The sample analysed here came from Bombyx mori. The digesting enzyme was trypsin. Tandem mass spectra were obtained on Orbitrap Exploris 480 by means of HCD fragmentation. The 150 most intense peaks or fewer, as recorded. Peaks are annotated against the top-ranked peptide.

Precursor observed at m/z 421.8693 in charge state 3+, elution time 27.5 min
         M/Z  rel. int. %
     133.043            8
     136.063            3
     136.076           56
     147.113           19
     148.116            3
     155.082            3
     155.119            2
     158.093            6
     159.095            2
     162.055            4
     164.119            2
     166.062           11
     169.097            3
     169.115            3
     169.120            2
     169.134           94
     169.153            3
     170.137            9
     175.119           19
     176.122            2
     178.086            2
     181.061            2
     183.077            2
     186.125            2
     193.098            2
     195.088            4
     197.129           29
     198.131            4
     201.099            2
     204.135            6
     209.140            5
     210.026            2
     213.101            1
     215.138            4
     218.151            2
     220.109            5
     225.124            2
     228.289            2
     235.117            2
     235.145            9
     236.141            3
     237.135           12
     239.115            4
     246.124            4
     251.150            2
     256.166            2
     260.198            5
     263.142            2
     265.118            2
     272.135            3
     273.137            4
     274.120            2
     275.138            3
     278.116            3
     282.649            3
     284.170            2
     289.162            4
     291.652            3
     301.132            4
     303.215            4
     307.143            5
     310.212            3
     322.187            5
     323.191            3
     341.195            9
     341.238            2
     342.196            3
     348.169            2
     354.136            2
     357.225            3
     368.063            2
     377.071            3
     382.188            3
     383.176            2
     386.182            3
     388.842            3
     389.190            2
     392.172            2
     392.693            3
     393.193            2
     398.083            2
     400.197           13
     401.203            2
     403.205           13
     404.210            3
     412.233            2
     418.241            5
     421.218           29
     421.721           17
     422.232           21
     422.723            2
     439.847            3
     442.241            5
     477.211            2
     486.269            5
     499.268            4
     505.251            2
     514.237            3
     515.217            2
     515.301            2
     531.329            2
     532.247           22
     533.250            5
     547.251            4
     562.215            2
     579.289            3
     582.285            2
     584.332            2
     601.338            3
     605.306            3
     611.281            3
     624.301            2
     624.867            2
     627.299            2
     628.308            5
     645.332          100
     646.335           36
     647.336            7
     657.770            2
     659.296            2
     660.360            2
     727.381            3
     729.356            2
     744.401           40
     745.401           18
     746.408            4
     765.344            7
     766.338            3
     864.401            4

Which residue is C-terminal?
K = lysine.

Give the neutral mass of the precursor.
That works out to 1262.586 Da: (m/z − 1.00728) × 3.

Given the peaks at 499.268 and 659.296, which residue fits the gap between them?
Here the gap is 160.028, a match for cysteine (C) with carbamidomethylation with its residue mass of 160.031.

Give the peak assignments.
147.11 [y1 +K] | 204.14 [y2 +G] | 341.20 [y3 +H] | 442.24 [y4 +T] | 605.31 [y5 +Y] | 765.34 [y6 +C(cam)] | 383.18 [y6(2+)] | 864.40 [y7 +V] | 514.24 [y8(2+) +Y] | 237.14 [b2 +VH] | 400.20 [b3 +Y] | 499.27 [b4 +V] | 659.30 [b5 +C(cam)] | 186.13 [y2-H2O] | 382.19 [b3-H2O] | 209.14 [a2] | 133.04 [Imm-C(cam)] | 136.08 [Imm-Y] | 148.12 [y1 isotope] | 342.20 [y3 isotope] | 401.20 [b3 isotope]

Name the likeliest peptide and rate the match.
VHYVC(cam)YTHGK, confident

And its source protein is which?
Endoplasmic reticulum lectin 1 (A0A8R1WIS1), residues 200 to 209 (shared; other genes: 1).

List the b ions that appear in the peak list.
b2, b3, b4 and b5.

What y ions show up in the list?
y1, y2, y3, y4, y5, y6, y7 and y8.

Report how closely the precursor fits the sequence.
Calculation gives m/z 421.8695, hence an error of -0.4 ppm.